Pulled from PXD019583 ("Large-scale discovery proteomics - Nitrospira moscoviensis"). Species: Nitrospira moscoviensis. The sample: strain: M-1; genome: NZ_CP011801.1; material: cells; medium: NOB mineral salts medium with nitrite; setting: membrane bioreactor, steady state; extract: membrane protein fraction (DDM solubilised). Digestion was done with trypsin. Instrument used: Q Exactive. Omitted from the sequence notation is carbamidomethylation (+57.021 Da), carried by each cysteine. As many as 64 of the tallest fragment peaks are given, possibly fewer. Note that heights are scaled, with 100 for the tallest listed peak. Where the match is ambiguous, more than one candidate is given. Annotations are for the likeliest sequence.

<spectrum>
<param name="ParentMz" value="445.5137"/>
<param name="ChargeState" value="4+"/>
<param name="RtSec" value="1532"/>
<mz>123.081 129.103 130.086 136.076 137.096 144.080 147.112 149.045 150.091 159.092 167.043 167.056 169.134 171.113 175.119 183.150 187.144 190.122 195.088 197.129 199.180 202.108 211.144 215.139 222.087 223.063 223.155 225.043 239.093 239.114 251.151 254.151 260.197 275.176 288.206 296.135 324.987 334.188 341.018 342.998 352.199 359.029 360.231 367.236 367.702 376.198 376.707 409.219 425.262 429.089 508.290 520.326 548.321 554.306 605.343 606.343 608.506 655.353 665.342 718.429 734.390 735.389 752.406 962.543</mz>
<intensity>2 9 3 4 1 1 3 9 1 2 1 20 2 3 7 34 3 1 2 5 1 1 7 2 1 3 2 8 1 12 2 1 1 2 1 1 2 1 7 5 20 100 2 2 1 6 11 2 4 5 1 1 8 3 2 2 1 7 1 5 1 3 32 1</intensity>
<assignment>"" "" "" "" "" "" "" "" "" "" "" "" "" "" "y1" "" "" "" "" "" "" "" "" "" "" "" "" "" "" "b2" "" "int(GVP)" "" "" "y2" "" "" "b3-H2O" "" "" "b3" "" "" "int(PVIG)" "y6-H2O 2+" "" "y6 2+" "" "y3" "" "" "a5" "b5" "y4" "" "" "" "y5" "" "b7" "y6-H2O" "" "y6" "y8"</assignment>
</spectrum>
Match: THLPVIGVPIPTEHLR
Confidence in the match: 99%
Mods: none
Molecular formula: C82H135N23O21
Calculated monoisotopic mass: 1778.0203 Da
Mass error: +3.0 ppm
Share of listed intensity explained: 30%
Organism: Nitrospira moscoviensis